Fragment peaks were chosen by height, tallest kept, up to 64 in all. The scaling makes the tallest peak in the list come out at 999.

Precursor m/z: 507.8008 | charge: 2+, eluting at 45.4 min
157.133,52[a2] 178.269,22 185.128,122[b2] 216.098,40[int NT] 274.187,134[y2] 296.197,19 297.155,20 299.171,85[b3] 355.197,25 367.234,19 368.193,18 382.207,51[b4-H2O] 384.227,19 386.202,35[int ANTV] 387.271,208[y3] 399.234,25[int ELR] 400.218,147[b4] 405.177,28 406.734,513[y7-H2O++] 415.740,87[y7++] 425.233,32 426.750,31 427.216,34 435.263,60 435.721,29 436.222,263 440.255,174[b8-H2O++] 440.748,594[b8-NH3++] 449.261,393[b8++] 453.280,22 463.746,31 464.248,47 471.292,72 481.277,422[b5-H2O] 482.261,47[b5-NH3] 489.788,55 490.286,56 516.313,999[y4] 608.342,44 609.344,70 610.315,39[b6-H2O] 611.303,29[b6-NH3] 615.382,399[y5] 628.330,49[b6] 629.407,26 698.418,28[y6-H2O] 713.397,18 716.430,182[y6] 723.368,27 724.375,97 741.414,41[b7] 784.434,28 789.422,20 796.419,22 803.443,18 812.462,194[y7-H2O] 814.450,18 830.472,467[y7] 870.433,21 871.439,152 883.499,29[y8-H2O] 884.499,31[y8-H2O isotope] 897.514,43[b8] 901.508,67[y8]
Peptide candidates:
  IANTVELRV	very strong
PTMs: none
Calculated monoisotopic mass: 1013.5869 Da
Bonds covered: 8 of 8
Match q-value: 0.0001
Protein's organism: Homo sapiens
Residues the ladder does not order: none
Likely interfering peptide: AAFDGGFTVK (2+, m/z 506.76): 405.18: b4; 608.34: y6; 723.37: y7; 870.43: y8

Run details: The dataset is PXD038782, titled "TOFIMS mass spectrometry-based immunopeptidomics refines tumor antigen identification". Sampled organism(s): Homo sapiens. HLA class I and II immunoaffinity purification (W6/32, Tü39, L243); peptides analysed in technical replicates on nanoElute-timsTOF Pro in PASEF mode with CID, or on Ultimate 3000-Orbitrap Fusion Lumos with CID/HCD, 90 min gradient. Sample details: extract: HLA ligand immunoaffinity purification; method: Orbitrap Fusion Lumos DDA. No protease digestion was performed before the peptides were measured. Fragmentation method: CID.